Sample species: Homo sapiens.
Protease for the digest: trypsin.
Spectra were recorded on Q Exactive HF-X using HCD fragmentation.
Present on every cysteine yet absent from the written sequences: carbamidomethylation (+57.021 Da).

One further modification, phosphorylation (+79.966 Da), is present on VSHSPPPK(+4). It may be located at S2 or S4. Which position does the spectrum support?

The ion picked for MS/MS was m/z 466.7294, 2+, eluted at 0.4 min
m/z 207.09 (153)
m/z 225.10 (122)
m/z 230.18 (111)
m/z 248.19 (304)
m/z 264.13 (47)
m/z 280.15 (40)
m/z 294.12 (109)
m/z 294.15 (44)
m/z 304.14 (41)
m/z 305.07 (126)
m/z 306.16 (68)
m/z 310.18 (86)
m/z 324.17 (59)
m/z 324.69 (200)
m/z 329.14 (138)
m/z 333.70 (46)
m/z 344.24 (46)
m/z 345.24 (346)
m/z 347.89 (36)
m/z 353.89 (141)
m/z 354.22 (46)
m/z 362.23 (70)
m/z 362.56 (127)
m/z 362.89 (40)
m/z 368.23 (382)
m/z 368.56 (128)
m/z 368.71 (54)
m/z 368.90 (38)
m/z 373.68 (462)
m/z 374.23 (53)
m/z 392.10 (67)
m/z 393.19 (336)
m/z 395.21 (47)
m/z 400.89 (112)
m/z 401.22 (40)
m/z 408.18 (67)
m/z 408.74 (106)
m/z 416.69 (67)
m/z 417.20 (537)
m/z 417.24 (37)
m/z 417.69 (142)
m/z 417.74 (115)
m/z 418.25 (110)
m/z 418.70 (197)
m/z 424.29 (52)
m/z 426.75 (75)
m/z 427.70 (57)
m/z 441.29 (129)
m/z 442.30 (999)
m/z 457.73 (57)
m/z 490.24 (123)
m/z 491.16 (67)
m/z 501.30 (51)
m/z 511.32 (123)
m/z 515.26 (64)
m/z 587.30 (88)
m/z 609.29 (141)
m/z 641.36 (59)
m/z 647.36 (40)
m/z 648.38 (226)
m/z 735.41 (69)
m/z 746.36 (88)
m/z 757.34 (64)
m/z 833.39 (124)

S4 fits y6++ at 373.68, y5 at 609.29 and y6 at 746.36; the alternative, S2, fails to. site: S4 | peptide: VSHS(ph)PPPK(+4).

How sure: 0.99
Fragment ions: 207.09 internal-SH-H2O, 225.10 internal-SH, 230.18 y2-H2O, 248.19 y2, 294.15 b6-H3PO4++, 305.07 internal-HS(ph), 306.16 b3-H2O, 324.17 b3, 324.69 y6-H3PO4++, 345.24 y3, 373.68 y6++, 392.10 internal-SHS(ph), 393.19 b4-H3PO4, 417.20 y7++, 417.74 p-H3PO4++, 424.29 y4-H2O, 442.30 y4, 457.73 p-H2O++, 490.24 b5-H3PO4, 491.16 b4, 511.32 y5-H3PO4, 587.30 b6-H3PO4, 609.29 y5, 648.38 y6-H3PO4, 735.41 y7-H3PO4, 746.36 y6, 833.39 y7